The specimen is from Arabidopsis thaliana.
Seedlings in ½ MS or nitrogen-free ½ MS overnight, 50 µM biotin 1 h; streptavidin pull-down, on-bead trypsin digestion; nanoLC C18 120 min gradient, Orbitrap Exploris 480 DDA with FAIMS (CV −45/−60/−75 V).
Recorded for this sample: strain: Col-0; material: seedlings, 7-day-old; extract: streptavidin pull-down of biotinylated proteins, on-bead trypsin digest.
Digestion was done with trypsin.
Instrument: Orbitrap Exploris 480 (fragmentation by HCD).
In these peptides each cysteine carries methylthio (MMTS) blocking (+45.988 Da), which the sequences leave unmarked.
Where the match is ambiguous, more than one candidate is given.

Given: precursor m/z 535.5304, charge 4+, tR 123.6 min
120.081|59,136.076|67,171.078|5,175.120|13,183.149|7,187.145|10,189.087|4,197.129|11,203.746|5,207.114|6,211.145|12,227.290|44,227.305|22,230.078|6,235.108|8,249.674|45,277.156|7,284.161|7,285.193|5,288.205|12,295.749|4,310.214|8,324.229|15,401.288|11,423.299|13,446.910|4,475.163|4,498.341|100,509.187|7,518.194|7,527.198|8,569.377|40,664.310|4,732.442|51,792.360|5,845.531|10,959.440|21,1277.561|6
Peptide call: VPIICTGNDFSTLYAPLIR
Confidence: near certain, 99%
Other candidates: -
Calculated mass: 2138.0904 Da | Mass error: +1.0 ppm | Matched intensity: 80% | Cleavages seen: 11 of 18 | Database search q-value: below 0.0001 | Residues the ladder does not order: V1-P2, C5-D9, F10-T12
Labelled peaks:
120.081|59 = immonium F,136.076|67 = immonium Y,171.078|5 = internal ST-18,175.120|13 = y1,183.149|7 = internal PI-28,187.145|10 = unknown,189.087|4 = internal ST,197.129|11 = b2,203.746|5 = unknown,207.114|6 = internal FS-28,211.145|12 = internal PI,227.290|44 = unknown,227.305|22 = unknown,230.078|6 = internal ND,235.108|8 = internal FS,249.674|45 = y4^2,277.156|7 = internal LY,284.161|7 = unknown,285.193|5 = y5^2,288.205|12 = y2,295.749|4 = unknown,310.214|8 = b3,324.229|15 = internal PII,401.288|11 = y3,423.299|13 = b4,446.910|4 = unknown,475.163|4 = unknown,498.341|100 = y4,509.187|7 = unknown,518.194|7 = unknown,527.198|8 = unknown,569.377|40 = y5,664.310|4 = unknown,732.442|51 = y6,792.360|5 = unknown,845.531|10 = y7,959.440|21 = b9,1277.561|6 = b12-17